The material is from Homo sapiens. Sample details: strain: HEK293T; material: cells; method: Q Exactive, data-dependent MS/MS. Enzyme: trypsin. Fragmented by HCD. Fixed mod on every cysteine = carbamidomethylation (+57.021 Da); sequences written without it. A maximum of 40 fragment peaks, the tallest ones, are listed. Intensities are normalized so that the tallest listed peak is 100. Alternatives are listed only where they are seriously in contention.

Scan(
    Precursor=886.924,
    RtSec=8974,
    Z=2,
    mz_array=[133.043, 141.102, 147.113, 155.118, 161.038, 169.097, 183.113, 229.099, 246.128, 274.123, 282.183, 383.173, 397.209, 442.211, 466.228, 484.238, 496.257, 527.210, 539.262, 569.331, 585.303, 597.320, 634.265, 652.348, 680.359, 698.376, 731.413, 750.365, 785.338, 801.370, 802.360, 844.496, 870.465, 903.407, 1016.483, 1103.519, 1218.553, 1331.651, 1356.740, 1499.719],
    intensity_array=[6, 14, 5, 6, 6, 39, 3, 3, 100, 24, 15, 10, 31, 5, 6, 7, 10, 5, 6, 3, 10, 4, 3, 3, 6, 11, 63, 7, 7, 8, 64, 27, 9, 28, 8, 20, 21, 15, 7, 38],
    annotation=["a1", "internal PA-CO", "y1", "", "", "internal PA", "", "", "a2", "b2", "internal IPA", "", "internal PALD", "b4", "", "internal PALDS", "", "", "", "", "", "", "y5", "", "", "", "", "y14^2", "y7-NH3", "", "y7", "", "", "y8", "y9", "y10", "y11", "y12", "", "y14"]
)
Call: CIPALDSLTPAN[Deamidated]EDQK (0.50); else CIPALDSLTPANEDQ[Deamidated]K (0.50)
Positional isomers that this scan does not fully resolve.
Protein's organism: Homo sapiens
Neutral mass: 1771.833 Da